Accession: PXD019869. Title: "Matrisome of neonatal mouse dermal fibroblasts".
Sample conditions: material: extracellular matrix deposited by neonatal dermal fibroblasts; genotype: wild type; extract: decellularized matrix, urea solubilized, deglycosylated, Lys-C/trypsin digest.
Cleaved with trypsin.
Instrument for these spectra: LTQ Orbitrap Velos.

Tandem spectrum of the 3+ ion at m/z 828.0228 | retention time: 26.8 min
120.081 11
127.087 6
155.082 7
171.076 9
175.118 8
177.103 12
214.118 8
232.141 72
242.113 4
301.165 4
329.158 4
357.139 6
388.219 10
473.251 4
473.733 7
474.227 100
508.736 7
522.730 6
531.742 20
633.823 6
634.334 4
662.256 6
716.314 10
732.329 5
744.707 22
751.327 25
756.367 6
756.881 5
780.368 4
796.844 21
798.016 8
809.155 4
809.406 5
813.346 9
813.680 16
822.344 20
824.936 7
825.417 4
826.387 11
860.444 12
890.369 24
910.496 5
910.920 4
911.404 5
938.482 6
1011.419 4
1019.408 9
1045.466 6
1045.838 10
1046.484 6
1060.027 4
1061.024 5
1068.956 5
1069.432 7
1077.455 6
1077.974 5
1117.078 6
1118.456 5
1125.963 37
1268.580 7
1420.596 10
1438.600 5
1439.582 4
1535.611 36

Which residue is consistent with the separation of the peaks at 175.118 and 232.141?
The observed gap, 57.023, agrees with the residue mass of glycine (G), 57.021.

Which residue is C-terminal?
Arginine, symbol R.

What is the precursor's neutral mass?
A neutral mass of 2481.047 Da follows from (m/z − 1.00728) × 3.

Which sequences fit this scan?
TEC[Carbamidomethyl]RDIDEC[Carbamidomethyl]LQN[Deamidated]GRIC[Carbamidomethyl]NN[Deamidated]GR
Chance of being right: 90%

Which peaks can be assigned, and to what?
175.118 (y1), 232.141 (y2), 329.158 (y3-H2O), 474.227 (y8^2), 531.742 (y9^2), 662.256 (b5), 732.329 (y12^2), 751.327 (y18^3), 796.844 (y13^2), 822.344 (precursor-NH3^3), 890.369 (b7), 1011.419 (b16^2), 1019.408 (b8), 1125.963 (b18^2), 1420.596 (b11), 1535.611 (b12)